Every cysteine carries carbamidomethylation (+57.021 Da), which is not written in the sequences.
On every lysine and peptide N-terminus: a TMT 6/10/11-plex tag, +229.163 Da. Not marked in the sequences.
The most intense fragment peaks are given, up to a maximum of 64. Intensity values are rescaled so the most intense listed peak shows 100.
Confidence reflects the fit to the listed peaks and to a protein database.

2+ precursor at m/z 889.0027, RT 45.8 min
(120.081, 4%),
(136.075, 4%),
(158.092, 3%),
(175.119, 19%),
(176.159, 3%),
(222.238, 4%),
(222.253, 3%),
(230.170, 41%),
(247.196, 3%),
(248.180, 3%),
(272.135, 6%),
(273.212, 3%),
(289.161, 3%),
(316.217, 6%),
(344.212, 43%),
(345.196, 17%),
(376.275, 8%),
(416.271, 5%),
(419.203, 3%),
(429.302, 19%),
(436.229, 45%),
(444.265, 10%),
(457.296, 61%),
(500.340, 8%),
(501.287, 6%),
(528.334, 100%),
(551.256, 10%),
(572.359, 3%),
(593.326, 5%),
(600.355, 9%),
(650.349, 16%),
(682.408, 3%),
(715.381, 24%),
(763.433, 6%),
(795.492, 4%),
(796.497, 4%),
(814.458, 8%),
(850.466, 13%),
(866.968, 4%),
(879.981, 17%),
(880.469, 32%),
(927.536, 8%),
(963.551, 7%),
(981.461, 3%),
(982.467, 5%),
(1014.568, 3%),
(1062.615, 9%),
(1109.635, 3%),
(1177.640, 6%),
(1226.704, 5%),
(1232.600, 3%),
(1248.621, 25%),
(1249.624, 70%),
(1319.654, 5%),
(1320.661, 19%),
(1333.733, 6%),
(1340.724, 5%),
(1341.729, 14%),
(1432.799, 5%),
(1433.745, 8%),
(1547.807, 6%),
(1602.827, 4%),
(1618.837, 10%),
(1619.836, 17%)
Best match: DVGVDVLSLGGCK
Confidence in the match: very high, 99%
Elemental formula: C71[13C]8H135N17[15N]2O24S
Calculated monoisotopic mass: 1775.9857 Da
Error: +2.9 ppm
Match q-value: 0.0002
Protein's organism: Oceanidesulfovibrio marinus
Precursor neutral mass: 1775.991 Da
What each peak is: 376.275 = y(1), 593.326 = y(3), 650.349 = y(4), 763.433 = y(5), 850.466 = y(6), 963.551 = y(7), 1062.615 = y(8), 1177.640 = y(9), 1333.733 = y(11), 1432.799 = y(12), 345.196 = b(1), 444.265 = b(2), 501.287 = b(3), 600.355 = b(4), 715.381 = b(5), 814.458 = b(6), 927.536 = b(7), 1014.568 = b(8), 1109.635 = b(9)-H2O, 416.271 = a(2), 572.359 = a(4), 230.170 = whole tag
Looks chimeric with: NLAPGLSTLEDFNR/2 at m/z 888.48, with 175.119 = y(1), 289.161 = y(2), 436.229 = y(3), 457.296 = b(2), 528.334 = b(3), 551.256 = y(4), 682.408 = b(5), 795.492 = b(6), 981.461 = y(8), 1248.621 = y(11), 1319.654 = y(12), 1340.724 = b(11)

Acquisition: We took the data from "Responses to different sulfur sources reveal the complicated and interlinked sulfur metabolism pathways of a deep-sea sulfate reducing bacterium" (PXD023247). In terms of species, the sample is from Oceanidesulfovibrio marinus. Conditions of this sample: run type: fraction series; strain: CS1; material: cells. The peptides come from proteins digested with trypsin. Measured on Q Exactive Plus (HCD).